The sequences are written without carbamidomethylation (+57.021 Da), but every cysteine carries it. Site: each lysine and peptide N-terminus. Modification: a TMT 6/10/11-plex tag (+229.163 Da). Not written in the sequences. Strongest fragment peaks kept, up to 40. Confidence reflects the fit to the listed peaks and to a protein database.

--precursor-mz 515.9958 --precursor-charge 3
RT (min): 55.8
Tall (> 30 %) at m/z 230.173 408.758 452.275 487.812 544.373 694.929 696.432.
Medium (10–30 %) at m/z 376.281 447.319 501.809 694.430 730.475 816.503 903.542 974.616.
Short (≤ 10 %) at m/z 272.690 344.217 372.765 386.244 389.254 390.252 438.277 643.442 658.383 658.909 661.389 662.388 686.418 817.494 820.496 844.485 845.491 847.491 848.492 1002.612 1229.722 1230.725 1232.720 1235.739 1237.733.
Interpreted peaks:
y1 +K: 376.281
y2 +A: 447.319
y3 +P: 544.373
y3(2+): 272.690
y4 +V: 643.442
y5 +S: 730.475
b1 +N: 344.217
b3 +KD: 816.503
b3(2+): 408.758
b4 +S: 903.542
b4(2+): 452.275
b5 +V: 1002.612
b5(2+): 501.809
a5: 974.616
intact tag: 230.173
Assignment: NKDSVPAK 99%
Modified residues: only the fixed ones
Precursor error: +10.4 ppm
Backbone bonds with an ion: 6 of 7
Species: Desulfitobacterium hafniense
Neutral mass: 1544.966 Da

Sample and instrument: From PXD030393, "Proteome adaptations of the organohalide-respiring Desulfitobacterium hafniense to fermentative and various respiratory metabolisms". This sample is of Desulfitobacterium hafniense DCB-2 origin. Sample conditions: strain: DCB-2; material: cells; extract: OFF-Gel peptide fraction; fraction: 12. Protease for the digest: trypsin. How were the spectra acquired? On Orbitrap Fusion Lumos, using HCD.